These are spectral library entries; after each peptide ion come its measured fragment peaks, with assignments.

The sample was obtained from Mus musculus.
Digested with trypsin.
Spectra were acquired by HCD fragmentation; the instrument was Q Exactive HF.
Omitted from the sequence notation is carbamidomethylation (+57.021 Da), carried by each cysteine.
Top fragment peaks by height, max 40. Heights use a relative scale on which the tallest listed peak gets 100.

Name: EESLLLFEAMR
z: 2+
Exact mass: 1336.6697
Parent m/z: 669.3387
#mass,Intensity,assignment
158.092,5.4,y1-NH3
167.081,6.4,
173.128,14.7,SL-CO internal
175.118,25.2,y1
195.076,10.1,
199.180,7.4,LL-CO internal
201.123,10.5,SL internal
213.086,11.7,
223.070,5.4,
227.175,6.9,LL internal
231.097,31.7,a2
241.081,24.0,b2-H2O
243.134,5.7,
259.092,22.2,b2
261.158,5.6,LF internal
277.117,6.0,FE internal
289.132,8.5,y2-NH3
296.196,4.4,SLL-H2O internal
300.119,5.5,
306.157,6.8,y2
310.102,19.9,
312.154,6.3,
314.206,7.7,SLL internal
328.113,40.6,b3-H2O
346.124,15.9,b3
348.154,6.8,FEA internal
360.168,5.9,y3-NH3
377.195,27.4,y3
395.191,16.4,
413.202,21.4,
423.185,11.2,
441.196,25.0,b4-H2O
459.206,5.2,b4
506.237,24.5,y4
554.278,5.2,b5-H2O
653.305,76.0,y5
766.388,100.0,y6
879.472,68.1,y7
992.556,15.9,y8
1079.587,37.7,y9
$$$$
Confidence in the match: very high, 99%